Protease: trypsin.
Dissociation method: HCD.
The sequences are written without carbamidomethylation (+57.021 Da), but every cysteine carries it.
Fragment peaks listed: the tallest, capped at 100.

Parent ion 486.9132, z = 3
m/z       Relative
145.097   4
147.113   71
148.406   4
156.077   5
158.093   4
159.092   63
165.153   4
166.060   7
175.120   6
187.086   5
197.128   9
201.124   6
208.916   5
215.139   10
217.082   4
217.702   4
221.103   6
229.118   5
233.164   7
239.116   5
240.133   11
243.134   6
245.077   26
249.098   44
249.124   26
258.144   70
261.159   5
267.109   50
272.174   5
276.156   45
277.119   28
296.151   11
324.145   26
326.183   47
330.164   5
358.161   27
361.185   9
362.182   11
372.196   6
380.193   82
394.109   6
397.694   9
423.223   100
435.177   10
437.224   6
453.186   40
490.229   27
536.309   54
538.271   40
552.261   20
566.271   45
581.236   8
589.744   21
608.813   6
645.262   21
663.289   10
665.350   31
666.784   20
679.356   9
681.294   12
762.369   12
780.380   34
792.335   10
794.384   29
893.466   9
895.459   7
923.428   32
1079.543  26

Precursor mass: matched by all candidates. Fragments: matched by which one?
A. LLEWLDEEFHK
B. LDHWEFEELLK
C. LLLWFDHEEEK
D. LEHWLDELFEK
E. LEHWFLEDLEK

Option D. Totals of matched b and y ions: 2 for A, 4 for B, 2 for C, 15 for D and 8 for E.

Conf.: secure, 99%
Fragment matches: 147.113 = y1, 159.092 = immonium W, 201.124 = internal-LD-28, 215.139 = a2, 217.082 = internal-DE-28, 229.118 = internal-LD, 233.164 = internal-LF-28, 239.116 = internal-EH-28, 243.134 = b2, 245.077 = internal-DE, 249.098 = internal-EH-18, 249.124 = internal-FE-28, 258.144 = y2-18, 261.159 = internal-LF, 267.109 = internal-EH, 276.156 = y2, 277.119 = internal-FE, 296.151 = internal-HW-28, 324.145 = internal-HW, 358.161 = internal-LDE, 362.182 = b3-18, 380.193 = b3, 397.694 = b6^2, 423.223 = y3, 435.177 = internal-EHW-18, 453.186 = internal-EHW, 536.309 = y4, 552.261 = internal-HWLD, 566.271 = b4, 665.350 = y5, 679.356 = b5, 762.369 = y6-18, 780.380 = y6, 794.384 = b6, 893.466 = y7, 923.428 = b7, 1079.543 = y8